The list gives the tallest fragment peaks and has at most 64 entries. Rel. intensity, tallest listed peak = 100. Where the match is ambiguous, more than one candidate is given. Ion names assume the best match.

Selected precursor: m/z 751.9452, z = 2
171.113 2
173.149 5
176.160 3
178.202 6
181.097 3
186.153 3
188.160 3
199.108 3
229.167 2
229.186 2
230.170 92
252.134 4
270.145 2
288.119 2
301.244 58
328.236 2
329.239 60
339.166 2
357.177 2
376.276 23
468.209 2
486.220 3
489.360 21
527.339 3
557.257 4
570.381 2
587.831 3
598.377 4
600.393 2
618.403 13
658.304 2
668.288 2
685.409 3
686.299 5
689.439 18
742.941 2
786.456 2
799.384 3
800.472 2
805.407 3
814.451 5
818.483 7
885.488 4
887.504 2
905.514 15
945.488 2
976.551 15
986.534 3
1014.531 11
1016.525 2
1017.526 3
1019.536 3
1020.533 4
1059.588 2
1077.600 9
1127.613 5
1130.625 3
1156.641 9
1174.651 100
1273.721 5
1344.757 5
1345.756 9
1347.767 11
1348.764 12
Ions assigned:
y1 +K(+229.16)	376.276
y2 +L	489.360
y3 +E	618.403
y4 +A	689.439
y5 +E	818.483
y6 +S	905.514
y7 +A	976.551
y8 +T	1077.600
y9 +P	1174.651
y9^2+	587.831
b1 +(+229.16)-V	329.239
b3 +PT	527.339
b4 +A	598.377
b5 +S	685.409
b6 +E	814.451
b7 +A	885.488
b8 +E	1014.531
b9 +L	1127.613
y3-18	600.393
y5-18	800.472
y6-18	887.504
y8-18	1059.588
y9-18	1156.641
a1	301.244
a4	570.381
a6	786.456
a8	986.534
precursor-18^2+	742.941
internal-PT-28	171.113
internal-PT-18	181.097
internal-PT	199.108
internal-PTA-18	252.134
internal-PTA	270.145
internal-ASE	288.119
internal-PTAS	357.177
internal-PTASE	486.220
internal-PTASEA	557.257
whole tag	230.170
Leading candidate: (+229.16)-VPTASEAELK(+229.16)
Reliability: confident
Modifications: a TMT 6/10/11-plex tag on the N-terminus and a TMT 6/10/11-plex tag on K10; Elemental formula: C61[13C]8H117N13[15N]2O21; Calculated monoisotopic mass: 1501.8758 Da; Mass error: +0.1 ppm; Intensity explained: 84%; Bonds covered: 9 of 9; Protein's organism: Mus musculus; Residues whose order the peaks leave open: none

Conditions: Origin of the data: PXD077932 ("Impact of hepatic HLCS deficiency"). Sample: Mus musculus. Conditions of this sample: run type: fraction series; material: liver; genotype: Hlcs floxed; time: 24 h fasted; tmt mix: eGFP-injected control and iCre-injected Hlcs liver knockout; fraction: 1. Enzymatic digestion was performed using trypsin. Precursors were fragmented using HCD; instrument: Orbitrap Fusion Lumos.